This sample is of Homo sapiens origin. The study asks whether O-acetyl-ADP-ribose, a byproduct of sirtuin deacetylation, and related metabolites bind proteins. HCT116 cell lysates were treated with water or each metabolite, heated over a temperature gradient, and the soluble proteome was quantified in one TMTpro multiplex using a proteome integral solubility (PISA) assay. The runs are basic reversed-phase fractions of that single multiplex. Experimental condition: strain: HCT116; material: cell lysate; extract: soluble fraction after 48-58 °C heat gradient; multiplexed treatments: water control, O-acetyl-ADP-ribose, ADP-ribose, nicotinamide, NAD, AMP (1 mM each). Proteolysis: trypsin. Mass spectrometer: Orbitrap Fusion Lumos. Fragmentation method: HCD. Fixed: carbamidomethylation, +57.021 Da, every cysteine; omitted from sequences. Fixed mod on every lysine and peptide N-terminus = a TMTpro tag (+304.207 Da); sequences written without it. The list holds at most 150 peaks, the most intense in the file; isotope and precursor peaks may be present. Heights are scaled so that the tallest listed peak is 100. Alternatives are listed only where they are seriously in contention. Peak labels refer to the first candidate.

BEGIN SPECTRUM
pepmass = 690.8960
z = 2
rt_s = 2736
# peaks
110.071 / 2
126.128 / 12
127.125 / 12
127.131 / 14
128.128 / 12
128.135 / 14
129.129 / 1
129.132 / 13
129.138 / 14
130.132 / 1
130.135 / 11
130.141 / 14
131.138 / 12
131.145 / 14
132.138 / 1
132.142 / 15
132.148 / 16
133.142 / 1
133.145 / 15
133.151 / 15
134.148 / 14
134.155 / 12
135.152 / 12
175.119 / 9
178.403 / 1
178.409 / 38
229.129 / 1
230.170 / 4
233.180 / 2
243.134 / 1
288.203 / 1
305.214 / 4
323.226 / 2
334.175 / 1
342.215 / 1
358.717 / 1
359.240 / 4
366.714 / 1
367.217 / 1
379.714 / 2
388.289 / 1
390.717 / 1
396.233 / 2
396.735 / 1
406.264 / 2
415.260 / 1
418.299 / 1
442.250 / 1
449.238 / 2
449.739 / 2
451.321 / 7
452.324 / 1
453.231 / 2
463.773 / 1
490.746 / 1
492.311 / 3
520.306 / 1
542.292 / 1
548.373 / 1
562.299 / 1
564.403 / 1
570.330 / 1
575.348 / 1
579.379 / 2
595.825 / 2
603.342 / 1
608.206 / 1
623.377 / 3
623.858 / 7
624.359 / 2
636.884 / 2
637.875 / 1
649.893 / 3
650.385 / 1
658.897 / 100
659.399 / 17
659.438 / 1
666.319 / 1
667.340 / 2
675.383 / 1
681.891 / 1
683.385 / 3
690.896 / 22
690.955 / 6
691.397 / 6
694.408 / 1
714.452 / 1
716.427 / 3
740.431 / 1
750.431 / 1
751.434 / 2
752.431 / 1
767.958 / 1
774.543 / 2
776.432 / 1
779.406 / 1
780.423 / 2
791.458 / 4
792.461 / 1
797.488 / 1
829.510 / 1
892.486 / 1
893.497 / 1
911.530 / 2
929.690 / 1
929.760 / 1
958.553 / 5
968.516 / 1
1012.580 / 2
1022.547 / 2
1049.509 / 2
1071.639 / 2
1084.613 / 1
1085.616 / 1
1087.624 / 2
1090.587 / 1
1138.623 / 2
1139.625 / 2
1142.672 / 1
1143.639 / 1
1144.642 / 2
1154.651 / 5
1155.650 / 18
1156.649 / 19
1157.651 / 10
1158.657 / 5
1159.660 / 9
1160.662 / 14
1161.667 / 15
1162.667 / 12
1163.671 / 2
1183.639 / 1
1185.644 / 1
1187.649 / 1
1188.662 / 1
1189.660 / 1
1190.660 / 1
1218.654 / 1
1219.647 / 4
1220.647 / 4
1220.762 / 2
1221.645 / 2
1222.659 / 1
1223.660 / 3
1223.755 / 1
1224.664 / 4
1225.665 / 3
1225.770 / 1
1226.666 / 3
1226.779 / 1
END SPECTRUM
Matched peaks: 175.119: y1 +R, 359.240: y3 +LA, 714.452: y6 +LLE, 406.264: b1 +T, 520.306: b2 +N, 667.340: b3 +M(ox), 780.423: b4 +L, 1022.547: b6 +LE, 229.129: y2-NH3, 342.215: y3-NH3, 797.488: y7-CH4SO, 911.530: y8-CH4SO, 603.342: b3-CH4SO, 716.427: b4-CH4SO, 829.510: b5-CH4SO, 958.553: b6-CH4SO, 1071.639: b7-CH4SO, 1142.672: b8-CH4SO, 492.311: a2, 752.431: a4, 658.897: precursor-CH4SO(2+), 681.891: precursor-H2O(2+), 690.896: precursor(2+), 305.214: whole tag, 126.128: reporter ion, 127.125: reporter ion, 127.131: reporter ion, 128.128: reporter ion, 128.135: reporter ion, 129.129: reporter ion, 129.132: reporter ion, 129.138: reporter ion, 130.132: reporter ion, 130.135: reporter ion, 130.141: reporter ion, 131.138: reporter ion, 131.145: reporter ion, 132.138: reporter ion, 132.142: reporter ion, 132.148: reporter ion, 133.142: reporter ion, 133.145: reporter ion, 133.151: reporter ion, 134.148: reporter ion, 134.155: reporter ion, 135.152: reporter ion, 659.399: precursor-CH4SO(2+) iso1, 691.397: precursor(2+) iso1
Best candidate: TNM(ox)LLELAR
Probability correct: 0.90
Elemental formula: C53[13C]7H106N14[15N]2O18S
Precursor error: +0.5 ppm
Intensity explained: 59%
Source protein: E3 ubiquitin-protein ligase RNF181 (RNF181, Q9P0P0)
Location: 21-29
Organism: Homo sapiens
Measured neutral mass: 1379.777 Da